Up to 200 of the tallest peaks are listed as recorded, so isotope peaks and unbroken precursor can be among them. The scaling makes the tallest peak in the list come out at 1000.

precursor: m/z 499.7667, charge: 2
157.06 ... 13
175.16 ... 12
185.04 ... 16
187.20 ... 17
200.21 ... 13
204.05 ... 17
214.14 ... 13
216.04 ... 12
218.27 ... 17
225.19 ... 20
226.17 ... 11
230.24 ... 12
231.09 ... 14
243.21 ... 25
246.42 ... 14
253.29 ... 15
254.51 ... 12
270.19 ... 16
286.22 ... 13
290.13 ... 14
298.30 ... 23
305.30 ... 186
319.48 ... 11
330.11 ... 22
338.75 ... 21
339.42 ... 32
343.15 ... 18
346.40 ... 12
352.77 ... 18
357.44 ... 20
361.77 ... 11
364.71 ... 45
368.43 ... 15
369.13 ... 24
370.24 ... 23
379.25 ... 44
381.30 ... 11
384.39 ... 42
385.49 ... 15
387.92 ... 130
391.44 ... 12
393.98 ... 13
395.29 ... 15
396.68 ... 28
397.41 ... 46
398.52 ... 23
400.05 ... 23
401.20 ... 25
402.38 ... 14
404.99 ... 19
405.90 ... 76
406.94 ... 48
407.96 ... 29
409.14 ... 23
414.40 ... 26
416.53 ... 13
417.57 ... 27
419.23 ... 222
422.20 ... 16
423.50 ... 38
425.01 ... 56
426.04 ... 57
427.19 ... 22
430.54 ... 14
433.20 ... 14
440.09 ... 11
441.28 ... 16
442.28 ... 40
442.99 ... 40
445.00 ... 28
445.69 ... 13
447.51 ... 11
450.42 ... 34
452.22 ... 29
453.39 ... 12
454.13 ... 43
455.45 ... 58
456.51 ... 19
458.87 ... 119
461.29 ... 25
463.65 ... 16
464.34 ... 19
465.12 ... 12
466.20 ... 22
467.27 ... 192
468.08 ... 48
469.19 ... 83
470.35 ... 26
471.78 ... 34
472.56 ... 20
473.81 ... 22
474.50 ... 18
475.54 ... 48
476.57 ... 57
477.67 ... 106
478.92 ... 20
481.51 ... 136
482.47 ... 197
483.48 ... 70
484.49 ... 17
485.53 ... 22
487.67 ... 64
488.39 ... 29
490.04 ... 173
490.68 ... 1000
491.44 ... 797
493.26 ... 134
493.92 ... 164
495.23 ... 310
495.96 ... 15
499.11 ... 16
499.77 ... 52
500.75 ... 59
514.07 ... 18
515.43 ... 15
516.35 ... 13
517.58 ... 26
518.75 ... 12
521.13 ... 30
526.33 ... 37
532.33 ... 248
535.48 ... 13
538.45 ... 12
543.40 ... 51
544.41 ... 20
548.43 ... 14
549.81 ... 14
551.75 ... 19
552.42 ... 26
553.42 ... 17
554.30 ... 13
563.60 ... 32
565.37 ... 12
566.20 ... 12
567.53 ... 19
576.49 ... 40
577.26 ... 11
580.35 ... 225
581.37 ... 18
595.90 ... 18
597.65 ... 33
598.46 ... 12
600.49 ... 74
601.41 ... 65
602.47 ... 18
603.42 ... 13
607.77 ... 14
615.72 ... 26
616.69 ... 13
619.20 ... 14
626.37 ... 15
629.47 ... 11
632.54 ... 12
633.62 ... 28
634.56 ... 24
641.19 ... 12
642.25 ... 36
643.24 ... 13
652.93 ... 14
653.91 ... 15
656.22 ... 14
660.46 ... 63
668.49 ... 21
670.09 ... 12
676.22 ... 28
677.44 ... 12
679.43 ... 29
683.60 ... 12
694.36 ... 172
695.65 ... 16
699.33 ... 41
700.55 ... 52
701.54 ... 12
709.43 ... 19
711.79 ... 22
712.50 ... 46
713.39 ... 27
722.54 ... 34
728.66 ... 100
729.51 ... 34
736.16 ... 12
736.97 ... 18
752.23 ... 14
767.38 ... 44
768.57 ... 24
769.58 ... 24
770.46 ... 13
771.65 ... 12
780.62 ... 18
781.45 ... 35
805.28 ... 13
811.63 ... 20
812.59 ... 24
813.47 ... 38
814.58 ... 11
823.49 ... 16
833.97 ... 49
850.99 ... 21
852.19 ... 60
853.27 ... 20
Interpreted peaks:
305.30  y_3
387.92  y_7²⁺
419.23  y_4
467.27  b_4
468.08  b_4 13C
490.68  precursor-H2O²⁺
532.33  y_5
580.35  b_5
581.37  b_5 13C
660.46  y_6
694.36  b_6
781.45  b_7
Top candidate: [-17.0265]-QINQLNSAK
Match probability: 99%
Alternatives: nothing close
Formula: C42H71N13O15
Precursor error: -0.4 ppm
Share of listed intensity explained: 28%
Cleavages seen: 6 of 8
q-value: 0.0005

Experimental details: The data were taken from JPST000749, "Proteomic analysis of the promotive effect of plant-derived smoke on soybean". Recorded for this sample: organism: Glycine max (soybean). The peptides result from digestion with trypsin. Analysis was carried out on LTQ Orbitrap. Low-resolution MS/MS; allow 0.5 m/z on fragment masses.